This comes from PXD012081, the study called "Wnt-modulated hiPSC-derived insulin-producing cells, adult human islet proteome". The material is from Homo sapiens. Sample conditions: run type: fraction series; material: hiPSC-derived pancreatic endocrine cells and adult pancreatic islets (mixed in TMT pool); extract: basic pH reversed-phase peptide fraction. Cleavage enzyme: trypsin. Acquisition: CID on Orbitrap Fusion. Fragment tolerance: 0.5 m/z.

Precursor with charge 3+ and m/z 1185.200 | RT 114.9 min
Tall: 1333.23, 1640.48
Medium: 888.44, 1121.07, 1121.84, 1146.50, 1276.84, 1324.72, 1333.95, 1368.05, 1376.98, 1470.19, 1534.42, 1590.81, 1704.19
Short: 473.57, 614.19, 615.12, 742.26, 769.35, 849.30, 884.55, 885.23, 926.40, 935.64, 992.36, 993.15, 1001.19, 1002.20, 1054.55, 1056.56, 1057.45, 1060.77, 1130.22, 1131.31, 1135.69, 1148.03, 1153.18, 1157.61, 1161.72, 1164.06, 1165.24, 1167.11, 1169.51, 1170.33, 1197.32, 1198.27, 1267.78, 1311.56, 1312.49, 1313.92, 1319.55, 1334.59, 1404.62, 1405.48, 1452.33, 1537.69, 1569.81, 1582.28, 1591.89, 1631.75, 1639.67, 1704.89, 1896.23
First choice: (tmt)-GNSYQM(ox)MDHLDC(cam)ATN(deam)EENPVISGEQIVQQ - tentative, 45%; (tmt)-GNSYQM(ox)MDHLDC(cam)ATNEEN(deam)PVISGEQIVQQ - speculative, 30%; (tmt)-GNSYQMM(ox)DHLDC(cam)ATN(deam)EENPVISGEQIVQQ - speculative, 10%
From protein: Signal peptide peptidase-like 2A (SPPL2A, Q8TCT8)
Labelled peaks for the leading candidate: 769.35 (b11++) | 849.30 (b12++) | 888.44 (y8) | 926.40 (b6) | 935.64 (b14++) | 1121.84 (b17++) | 1276.84 (b20++) | 1311.56 (y12) | 1312.49 (y12 13C) | 1324.72 (b21-H2O++) | 1333.23 (b21++) | 1368.05 (b22-H2O++) | 1376.98 (b22++) | 1404.62 (b10-H2O) | 1452.33 (y25++) | 1470.19 (b24++) | 1534.42 (b25++) | 1537.69 (b11) | 1569.81 (y14) | 1590.81 (b26++) | 1640.48 (b27++) | 1704.19 (b28++)